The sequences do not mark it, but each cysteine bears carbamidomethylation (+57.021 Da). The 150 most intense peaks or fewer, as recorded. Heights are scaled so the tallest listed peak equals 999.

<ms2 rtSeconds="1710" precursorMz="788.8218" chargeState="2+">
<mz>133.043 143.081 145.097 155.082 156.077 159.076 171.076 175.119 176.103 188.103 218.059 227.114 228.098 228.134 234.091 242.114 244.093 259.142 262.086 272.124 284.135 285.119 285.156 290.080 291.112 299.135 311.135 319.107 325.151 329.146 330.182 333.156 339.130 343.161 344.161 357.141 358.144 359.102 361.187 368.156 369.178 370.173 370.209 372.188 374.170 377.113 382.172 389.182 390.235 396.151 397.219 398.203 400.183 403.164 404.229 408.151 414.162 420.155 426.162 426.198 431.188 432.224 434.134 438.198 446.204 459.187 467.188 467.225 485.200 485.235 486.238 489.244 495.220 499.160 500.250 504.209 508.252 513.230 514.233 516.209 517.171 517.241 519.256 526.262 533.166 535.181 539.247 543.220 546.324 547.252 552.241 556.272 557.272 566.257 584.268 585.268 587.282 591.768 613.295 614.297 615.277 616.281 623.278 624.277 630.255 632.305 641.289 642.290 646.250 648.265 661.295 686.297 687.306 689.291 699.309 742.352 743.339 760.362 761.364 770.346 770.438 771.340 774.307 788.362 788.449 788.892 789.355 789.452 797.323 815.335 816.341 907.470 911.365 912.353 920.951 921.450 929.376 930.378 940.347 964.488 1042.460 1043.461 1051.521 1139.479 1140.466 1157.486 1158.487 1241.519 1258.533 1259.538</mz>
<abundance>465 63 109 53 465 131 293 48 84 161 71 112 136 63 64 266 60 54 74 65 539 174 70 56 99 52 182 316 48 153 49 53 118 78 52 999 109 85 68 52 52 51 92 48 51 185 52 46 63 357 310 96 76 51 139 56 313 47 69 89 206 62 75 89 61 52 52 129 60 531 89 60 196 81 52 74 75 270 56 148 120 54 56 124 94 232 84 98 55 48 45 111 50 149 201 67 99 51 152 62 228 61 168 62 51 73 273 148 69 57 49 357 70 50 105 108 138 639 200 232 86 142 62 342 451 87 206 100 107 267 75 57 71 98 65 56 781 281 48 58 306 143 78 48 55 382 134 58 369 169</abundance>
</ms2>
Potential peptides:
* TGCTDINECEIGAH (99%)
Modified residues: only the fixed ones
Monoisotopic mass: 1575.6294 Da
Explained intensity: 35%
Bond coverage: 12 of 13
Source protein: Fibrillin-1 (FBN1, P35555)
Protein's organism: Homo sapiens
Observed mass: 1575.629 Da
Order not fixed by the main ion series: T1-G2
Ions assigned: 133.043 C(cam) immonium | 156.077 y1 | 159.076 b2 | 227.114 y2 | 284.135 y3 | 291.112 a3 | 319.107 b3 | 343.161 internal DIN | 359.102 internal CTD-18 | 377.113 internal CTD | 397.219 y4 | 403.164 internal CEI | 420.155 b4 | 434.134 internal GCTD | 508.252 y5-18 | 517.171 b5-18 | 526.262 y5 | 533.166 internal NECE | 535.181 b5 | 630.255 b6-18 | 648.265 b6 | 686.297 y6 | 687.306 y6 M+1 | 797.323 y7-18 | 815.335 y7 | 816.341 y7 M+1 | 911.365 y8-18 | 912.353 y8-17 | 929.376 y8 | 930.378 y8 M+1 | 1042.460 y9 | 1043.461 y9 M+1 | 1139.479 y10-18 | 1140.466 y10-17 | 1157.486 y10 | 1158.487 y10 M+1 | 1241.519 y11-17 | 1258.533 y11 | 1259.538 y11 M+1

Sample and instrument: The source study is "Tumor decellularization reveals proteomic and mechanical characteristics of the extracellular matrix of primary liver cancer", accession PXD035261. In terms of species, the sample is from Homo sapiens. enzyme=trypsin. Recorded with HCD fragmentation (instrument: Orbitrap Fusion Lumos).